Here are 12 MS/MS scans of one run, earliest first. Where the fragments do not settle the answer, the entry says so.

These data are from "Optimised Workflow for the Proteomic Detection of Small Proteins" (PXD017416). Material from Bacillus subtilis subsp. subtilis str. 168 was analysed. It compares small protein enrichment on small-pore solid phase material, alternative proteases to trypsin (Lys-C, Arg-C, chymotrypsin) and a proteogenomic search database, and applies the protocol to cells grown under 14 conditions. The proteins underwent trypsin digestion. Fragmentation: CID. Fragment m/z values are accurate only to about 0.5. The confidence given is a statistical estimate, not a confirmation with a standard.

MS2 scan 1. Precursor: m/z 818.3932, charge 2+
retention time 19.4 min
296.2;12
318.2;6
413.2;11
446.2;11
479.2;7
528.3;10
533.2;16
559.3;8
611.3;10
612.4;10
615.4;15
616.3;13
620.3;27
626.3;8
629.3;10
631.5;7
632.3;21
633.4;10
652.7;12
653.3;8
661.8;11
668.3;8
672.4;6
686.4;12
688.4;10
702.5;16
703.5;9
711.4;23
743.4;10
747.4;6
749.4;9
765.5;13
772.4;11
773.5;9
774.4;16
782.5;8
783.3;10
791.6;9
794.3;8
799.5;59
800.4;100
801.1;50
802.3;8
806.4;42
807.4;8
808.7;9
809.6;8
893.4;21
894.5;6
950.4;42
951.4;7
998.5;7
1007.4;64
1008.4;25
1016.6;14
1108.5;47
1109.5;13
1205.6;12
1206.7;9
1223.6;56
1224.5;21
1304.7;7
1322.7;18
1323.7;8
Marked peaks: nothing assigned
Call: unassigned

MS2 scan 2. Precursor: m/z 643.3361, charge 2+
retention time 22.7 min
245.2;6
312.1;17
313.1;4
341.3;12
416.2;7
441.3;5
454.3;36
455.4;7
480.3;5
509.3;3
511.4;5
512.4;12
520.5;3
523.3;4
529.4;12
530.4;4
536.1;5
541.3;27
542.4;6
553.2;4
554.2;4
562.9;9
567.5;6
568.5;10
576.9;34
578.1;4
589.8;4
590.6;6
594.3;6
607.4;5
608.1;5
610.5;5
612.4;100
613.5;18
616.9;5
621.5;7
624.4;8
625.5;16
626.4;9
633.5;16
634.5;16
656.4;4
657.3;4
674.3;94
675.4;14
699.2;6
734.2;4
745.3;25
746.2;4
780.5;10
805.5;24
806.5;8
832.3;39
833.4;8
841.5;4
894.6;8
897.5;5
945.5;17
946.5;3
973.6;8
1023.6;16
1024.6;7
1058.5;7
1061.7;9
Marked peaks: y6 674.3, y7 745.3, y8 832.3, y9 945.5, y10 1058.5, b3 341.3, b4 454.3, b5 541.3, b6 612.4, b8 780.5, b9 894.6, b10 1023.6, b10^2 512.4, b11^2 576.9, y2-H2O 245.2, y6-NH3 657.3, b5-H2O 523.3, b6-H2O 594.3, p-H2O^2 634.5, b4 13C 455.4, b5 13C 542.4, b6 13C 613.5, y6 13C 675.4, y7 13C 746.2, y8 13C 833.4, y9 13C 946.5, b10 13C 1024.6
Call: KVIISAPANEED
Confidence: 99%
Protein match: Glyceraldehyde-3-phosphate dehydrogenase 1 (gapA, P09124)

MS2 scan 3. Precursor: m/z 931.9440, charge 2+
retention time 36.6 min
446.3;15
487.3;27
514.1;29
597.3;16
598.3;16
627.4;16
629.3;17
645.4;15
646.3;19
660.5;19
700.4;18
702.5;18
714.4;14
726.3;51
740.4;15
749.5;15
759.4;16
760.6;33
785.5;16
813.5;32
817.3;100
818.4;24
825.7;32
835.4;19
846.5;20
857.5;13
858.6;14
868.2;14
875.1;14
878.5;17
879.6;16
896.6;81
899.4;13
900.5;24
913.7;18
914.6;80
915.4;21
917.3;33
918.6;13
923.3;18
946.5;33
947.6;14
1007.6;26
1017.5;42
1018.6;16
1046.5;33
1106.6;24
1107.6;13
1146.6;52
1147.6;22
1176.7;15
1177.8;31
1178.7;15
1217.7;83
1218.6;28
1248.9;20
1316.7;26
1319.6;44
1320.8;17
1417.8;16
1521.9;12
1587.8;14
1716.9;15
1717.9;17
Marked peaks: y4 446.3, y6 645.4, y7 702.5, y8 817.3, y9 946.5, y10 1017.5, y11 1146.6, y12 1217.7, y13 1316.7, y17^2 875.1, b6 646.3, b10 1046.5, b14 1417.8, b16 1587.8, b17 1716.9, y6-H2O 627.4, b6-NH3 629.3, b7-NH3 700.4, b9-H2O 899.4, b9-NH3 900.5, b8 or y16^2 846.5, y8 13C 818.4, y9 13C 947.6, y10 13C 1018.6, y11 13C 1147.6, b17 13C 1717.9
Call: NGFEVVAEAEN(deam)GAQAVEK
Confidence: 98%
Protein match: Chemotaxis protein CheY (cheY, P24072)

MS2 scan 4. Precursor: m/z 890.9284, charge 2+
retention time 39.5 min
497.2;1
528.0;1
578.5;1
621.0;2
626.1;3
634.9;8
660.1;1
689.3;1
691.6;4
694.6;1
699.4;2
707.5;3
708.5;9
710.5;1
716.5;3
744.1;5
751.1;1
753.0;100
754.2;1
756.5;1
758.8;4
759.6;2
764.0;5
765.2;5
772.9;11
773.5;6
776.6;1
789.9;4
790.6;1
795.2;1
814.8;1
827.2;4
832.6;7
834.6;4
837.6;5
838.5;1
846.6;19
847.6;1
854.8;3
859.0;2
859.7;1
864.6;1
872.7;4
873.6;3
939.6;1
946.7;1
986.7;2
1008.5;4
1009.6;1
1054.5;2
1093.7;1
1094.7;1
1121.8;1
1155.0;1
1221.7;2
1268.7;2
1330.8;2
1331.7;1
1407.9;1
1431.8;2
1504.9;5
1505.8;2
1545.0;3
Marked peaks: y10 1008.5, y12 1221.7, y15 1504.9, y15^2 753.0, y16^2 834.6, b7 773.5, b14 1431.8, b15 1545.0, b15^2 772.9, b16^2 846.6, y10 13C 1009.6, y15 13C 1505.8
Call: IYPGENVGRGGDDTLFA
Confidence: 99%
Protein match: Large ribosomal subunit protein bL27 (rpmA, P05657)

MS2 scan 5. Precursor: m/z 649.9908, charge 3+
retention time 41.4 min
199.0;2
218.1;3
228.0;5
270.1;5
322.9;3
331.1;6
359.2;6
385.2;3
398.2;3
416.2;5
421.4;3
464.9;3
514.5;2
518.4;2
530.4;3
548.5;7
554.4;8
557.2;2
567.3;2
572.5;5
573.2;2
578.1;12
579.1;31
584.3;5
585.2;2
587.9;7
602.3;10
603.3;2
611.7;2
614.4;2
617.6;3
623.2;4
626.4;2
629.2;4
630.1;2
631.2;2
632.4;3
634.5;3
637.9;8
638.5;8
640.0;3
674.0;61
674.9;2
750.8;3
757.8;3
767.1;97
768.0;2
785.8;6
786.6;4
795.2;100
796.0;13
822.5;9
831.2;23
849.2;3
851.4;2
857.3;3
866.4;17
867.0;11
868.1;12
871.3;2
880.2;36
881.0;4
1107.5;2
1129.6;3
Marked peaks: y2 218.1, y9^2 464.9, y11^2 587.9, y13^2 674.0, y14^2 767.1, y15^2 831.2, y16^3 578.1, b4 416.2, b5 602.3, b10 1107.5, y11-H2O^2 579.1, b3-H2O 270.1, b4-H2O 398.2, b5-H2O 584.3, y16^2 or b16^2 866.4, b5-H2O 13C 585.2, b5 13C 603.3
Call: DTAQWGDFVSGPRVVDAK
Confidence: 90%
Protein match: Ketol-acid reductoisomerase (NADP(+)) (ilvC, P37253)

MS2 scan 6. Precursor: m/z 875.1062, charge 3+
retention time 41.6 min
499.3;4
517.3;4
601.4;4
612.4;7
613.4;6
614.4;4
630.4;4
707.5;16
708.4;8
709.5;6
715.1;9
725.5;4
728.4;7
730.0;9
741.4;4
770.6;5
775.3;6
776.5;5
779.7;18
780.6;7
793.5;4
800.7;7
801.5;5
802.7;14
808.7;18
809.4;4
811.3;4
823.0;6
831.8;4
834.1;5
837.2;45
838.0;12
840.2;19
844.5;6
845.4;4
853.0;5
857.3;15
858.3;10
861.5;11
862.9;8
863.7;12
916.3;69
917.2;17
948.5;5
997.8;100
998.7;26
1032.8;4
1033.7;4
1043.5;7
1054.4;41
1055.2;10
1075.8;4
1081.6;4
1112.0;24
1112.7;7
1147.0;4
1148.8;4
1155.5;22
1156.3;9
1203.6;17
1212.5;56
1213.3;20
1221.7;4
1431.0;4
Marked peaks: y12^2 715.1, y13^2 779.7, y14^2 837.2, y16^2 916.3, y17^2 997.8, y18^2 1054.4, y19^2 1112.0, y20^2 1155.5, y21^2 1212.5, y21^3 808.7, b5 517.3, b6 630.4, b7 793.5, b13^2 728.4, y15-H2O^2 863.7, b7-H2O 775.3, b15-H2O^2 861.5, y21-NH3^2 or y21-H2O^2 1203.6
Call: SINSDLYSAN(deam)EFIQRNPVQLGEK
Confidence: 50%
Lower-ranked matches: SINSDLYSANEFIQ(deam)RNPVQLGEK 15%; SINSDLYSANEFIQRN(deam)PVQLGEK 15%
Same sequence; the site is what is uncertain.

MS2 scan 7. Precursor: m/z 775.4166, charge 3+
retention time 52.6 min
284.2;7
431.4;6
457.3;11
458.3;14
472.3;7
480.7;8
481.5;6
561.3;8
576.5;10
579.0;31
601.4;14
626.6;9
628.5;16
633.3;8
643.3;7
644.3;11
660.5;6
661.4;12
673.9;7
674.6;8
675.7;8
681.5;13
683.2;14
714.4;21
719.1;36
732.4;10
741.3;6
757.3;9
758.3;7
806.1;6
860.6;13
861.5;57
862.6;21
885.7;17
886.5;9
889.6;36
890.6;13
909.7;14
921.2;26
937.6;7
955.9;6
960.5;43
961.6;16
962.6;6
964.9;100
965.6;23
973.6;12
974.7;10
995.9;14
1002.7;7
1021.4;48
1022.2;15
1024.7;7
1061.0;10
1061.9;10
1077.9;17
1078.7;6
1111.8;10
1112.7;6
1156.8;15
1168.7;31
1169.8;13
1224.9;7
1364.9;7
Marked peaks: y3 472.3, y4 601.4, y5 714.4, y6 861.5, y6^2 431.4, y7 960.5, y9 1156.8, y9^2 579.0, y14^2 885.7, y15^2 921.2, y16^2 964.9, y17^2 1021.4, y18^2 1077.9, y18^3 719.1, b3 284.2, b11 1168.7, b12^2 633.3, b13 1364.9, b13^2 683.2, b14^2 732.4, b15^2 806.1, b18^2 995.9, b13-H2O^2 673.9, y7 13C 961.6, b11 13C 1169.8
Call: GLLISAIRDNDPVVFLEHM(cam)K
Confidence: 50%
Lower-ranked matches: GLLISAIRDNDPVVFLEH(cam)MK 10%; GLLISAIRDNDPVVFLEHMK(cam) 10%
Same sequence; the site is what is uncertain.

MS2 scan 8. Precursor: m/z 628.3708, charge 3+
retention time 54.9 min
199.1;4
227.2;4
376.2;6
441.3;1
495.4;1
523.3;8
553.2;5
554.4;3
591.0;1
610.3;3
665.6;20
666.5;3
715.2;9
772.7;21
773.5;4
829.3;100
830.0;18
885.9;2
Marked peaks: y11^2 665.6, y12^2 715.2, y13^2 772.7, y14^2 829.3, y14^3 553.2, b2 227.2, a2 199.1
Call: LIIDVPEENLRFILAK
Confidence: 90%
Protein match: ATP phosphoribosyltransferase (hisG, O34520)

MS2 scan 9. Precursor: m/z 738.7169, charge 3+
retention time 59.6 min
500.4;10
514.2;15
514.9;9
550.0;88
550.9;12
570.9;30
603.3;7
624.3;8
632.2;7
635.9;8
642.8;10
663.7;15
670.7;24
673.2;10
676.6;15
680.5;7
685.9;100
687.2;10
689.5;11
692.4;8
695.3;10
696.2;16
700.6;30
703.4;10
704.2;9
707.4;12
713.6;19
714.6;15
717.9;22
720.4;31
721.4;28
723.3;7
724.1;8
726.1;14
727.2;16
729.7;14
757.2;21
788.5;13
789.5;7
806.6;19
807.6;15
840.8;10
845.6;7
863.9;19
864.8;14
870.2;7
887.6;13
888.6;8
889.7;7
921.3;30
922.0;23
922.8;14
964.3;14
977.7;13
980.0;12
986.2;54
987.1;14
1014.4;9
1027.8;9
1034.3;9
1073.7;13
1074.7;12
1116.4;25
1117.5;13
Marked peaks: y6 689.5, y7 788.5, y8 887.6, y9 1073.7, y16^3 624.3, b9^2 514.2, b10^2 570.9, b11^2 663.7, b12^2 713.6, b14^2 806.6, b15^2 863.9, b17^2 977.7, b18^2 1034.3, y7 13C 789.5, y8 13C 888.6
Call: DLDRAN(deam)GFHLWVVSDNLLK picked at isotope +1
Confidence: 85%
Protein match: Aspartate-semialdehyde dehydrogenase (asd, Q04797)

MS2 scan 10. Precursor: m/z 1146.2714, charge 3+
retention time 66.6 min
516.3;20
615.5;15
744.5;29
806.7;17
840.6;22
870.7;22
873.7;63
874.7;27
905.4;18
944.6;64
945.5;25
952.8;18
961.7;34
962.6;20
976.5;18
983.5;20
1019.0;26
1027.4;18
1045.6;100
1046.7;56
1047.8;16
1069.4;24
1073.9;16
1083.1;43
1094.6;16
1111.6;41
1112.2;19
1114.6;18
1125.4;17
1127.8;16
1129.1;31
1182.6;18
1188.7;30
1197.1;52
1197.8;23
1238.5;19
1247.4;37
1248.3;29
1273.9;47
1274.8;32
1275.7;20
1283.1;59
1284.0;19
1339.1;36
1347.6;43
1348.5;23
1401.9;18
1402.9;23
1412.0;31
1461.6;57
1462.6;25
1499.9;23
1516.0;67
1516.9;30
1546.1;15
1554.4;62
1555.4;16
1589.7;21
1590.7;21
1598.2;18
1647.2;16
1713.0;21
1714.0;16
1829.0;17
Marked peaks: y5 516.3, y6 615.5, y7 744.5, y8 873.7, y9 944.6, y10 1045.6, y12 1273.9, y13 1401.9, y14 1516.0, y17 1829.0, b11 1182.6, b16^2 840.6, b17^2 905.4, b18^2 961.7, b19^2 1019.0, b22^2 1197.1, b23^2 1247.4, b24^2 1283.1, b25^2 1347.6, b26^2 1412.0, b27^2 1461.6, b30^2 1589.7, y16-H2O^2 870.7, b18-H2O^2 952.8, b23-H2O^2 1238.5, b26-H2O^2 1402.9, b20-H2O^2 or y30^3 1073.9, y8 13C 874.7, y9 13C 945.5, y10 13C 1046.7, y12 13C 1274.8, y14 13C 1516.9
Call: AM(ox)RVPTPNVSLVDLVAELNQEVTAEEVNAALK
Confidence: 90%
Protein match: Glyceraldehyde-3-phosphate dehydrogenase 1 (gapA, P09124)

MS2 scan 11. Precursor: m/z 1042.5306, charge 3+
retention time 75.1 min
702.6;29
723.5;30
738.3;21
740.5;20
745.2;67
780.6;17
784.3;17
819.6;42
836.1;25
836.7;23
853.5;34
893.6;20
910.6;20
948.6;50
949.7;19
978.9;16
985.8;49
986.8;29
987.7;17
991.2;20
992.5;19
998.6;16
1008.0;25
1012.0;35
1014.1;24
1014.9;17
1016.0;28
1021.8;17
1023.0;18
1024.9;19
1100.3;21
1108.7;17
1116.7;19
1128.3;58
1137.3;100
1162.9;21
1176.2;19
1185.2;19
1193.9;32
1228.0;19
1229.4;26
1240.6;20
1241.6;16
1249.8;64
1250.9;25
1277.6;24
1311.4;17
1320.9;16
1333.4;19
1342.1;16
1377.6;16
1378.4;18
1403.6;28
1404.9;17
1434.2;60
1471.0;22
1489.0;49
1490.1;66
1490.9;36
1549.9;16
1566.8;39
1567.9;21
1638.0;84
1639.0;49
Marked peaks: y7 819.6, y8 948.6, y10 1162.9, y11 1249.8, y12 1320.9, y14 1489.0, y14^2 745.2, y15^2 780.6, y21^2 1108.7, y22^2 1137.3, y23^2 1193.9, b8 740.5, b9 853.5, b10 910.6, b14 1240.6, b15^2 702.6, b16 1566.8, b16^2 784.3, b17 1638.0, b28^2 1377.6, b29^2 1434.2, b8-NH3 723.5, b10-NH3 893.6, y8 13C 949.7, b14 13C 1241.6, y11 13C 1250.9, b16 13C 1567.9, b17 13C 1639.0
Call: GGGEIVNLLGN(deam)GSAYYAPAASLTEM(ox)VEAILK
Confidence: 80%

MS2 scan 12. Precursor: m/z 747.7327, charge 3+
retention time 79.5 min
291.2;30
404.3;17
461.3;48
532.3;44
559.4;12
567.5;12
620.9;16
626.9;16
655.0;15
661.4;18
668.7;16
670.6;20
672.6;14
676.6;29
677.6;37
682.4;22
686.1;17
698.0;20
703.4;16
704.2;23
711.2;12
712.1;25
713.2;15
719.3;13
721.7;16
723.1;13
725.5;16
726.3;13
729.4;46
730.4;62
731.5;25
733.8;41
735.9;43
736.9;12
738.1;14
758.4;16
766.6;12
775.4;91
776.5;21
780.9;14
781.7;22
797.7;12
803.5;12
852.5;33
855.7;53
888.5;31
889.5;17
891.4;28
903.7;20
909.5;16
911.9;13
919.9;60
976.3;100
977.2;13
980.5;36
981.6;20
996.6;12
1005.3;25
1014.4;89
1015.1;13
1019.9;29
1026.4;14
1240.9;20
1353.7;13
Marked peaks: nothing assigned
Call: none found